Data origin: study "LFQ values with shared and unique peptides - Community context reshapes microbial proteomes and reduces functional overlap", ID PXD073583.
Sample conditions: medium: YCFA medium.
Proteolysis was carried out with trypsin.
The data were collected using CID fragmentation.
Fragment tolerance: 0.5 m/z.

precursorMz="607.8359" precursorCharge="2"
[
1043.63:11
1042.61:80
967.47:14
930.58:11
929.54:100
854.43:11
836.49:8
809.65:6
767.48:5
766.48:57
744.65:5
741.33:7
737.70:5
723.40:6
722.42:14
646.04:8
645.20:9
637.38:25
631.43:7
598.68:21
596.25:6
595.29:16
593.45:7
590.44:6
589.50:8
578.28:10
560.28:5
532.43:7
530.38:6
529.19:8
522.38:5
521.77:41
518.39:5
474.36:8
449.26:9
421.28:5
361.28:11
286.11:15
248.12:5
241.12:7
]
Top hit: TALYEYLITK (0.99)
Modifications: none
Formula: C58H91N11O17
Calculated monoisotopic mass: 1213.6594 Da
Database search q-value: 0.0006
Protein match: Glutamate--tRNA ligase (gltX, A0A1M5WLZ5)
Protein positions: 24-33
Observed mass: 1213.657 Da
Order taken from the database: T1-A2, T9-K10
Marked peaks: 248.12 -> y2, 361.28 -> y3, 474.36 -> y4, 637.38 -> y5, 766.48 -> y6, 929.54 -> y7, 1042.61 -> y8, 521.77 -> y8^2, 286.11 -> b3, 449.26 -> b4, 578.28 -> b5, 741.33 -> b6, 854.43 -> b7, 967.47 -> b8, 560.28 -> b5-H2O, 836.49 -> b7-H2O, 421.28 -> a4, 598.68 -> precursor-H2O^2, 767.48 -> y6 isotope, 930.58 -> y7 isotope, 1043.63 -> y8 isotope